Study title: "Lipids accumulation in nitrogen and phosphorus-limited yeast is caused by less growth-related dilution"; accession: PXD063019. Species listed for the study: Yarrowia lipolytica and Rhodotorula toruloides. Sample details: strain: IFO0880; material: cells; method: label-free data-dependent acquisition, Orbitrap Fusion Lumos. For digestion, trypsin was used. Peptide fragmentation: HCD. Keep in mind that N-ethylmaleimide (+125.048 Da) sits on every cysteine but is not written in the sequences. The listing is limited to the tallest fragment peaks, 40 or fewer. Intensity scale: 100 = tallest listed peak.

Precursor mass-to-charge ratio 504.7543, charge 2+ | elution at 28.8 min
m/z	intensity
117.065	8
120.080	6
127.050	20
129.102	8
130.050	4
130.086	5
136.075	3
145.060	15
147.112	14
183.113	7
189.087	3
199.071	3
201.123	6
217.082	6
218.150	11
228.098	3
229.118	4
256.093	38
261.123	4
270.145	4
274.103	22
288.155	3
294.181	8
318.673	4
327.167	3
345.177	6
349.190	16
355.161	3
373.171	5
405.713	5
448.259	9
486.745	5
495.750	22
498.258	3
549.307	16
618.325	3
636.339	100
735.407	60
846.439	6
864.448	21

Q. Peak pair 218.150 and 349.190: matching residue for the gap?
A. The gap comes to 131.040. The residue that fits is methionine (M), residue mass 131.040.

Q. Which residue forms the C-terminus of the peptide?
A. Lysine [K].

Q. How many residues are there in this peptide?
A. 10 residues long.

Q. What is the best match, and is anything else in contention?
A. GSEVSTVMAK [99%]

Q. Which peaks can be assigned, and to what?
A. 636.34 is y(6); 735.41 is y(7); 256.09 is b(3)-H2O; 495.75 is prec-H2O 2+; 274.10 is b(3); 864.45 is y(8); 127.05 is b(2)-H2O; 349.19 is y(3); 549.31 is y(5); 145.06 is b(2); 147.11 is y(1); 218.15 is y(2); 448.26 is y(4); 129.10 is y(1)-H2O; 117.07 is a(2); 846.44 is y(8)-H2O; 201.12 is y(2)-NH3; 345.18 is a(4); 217.08 is SE internal; 130.09 is y(1)-NH3; 373.17 is b(4); 229.12 is EV internal; 270.15 is VST-H2O internal; 318.67 is y(6) 2+; 199.07 is SE-H2O internal; 355.16 is b(4)-H2O; 618.33 is y(6)-H2O; 189.09 is ST internal; 288.16 is VST internal

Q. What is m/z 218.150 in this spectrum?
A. The ion at m/z 218.150 is y(2), corresponding to the last 2 residues (AK), charge 1+.

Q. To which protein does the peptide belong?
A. RHTO0S08e01244g1_1 (RHTO0S_08e01244g, A0A061B6H3, Rhodotorula toruloides), residues 570 to 579 (shared; other genes: 1).

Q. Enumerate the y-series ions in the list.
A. y1, y2, y3, y4, y5, y6, y7 and y8.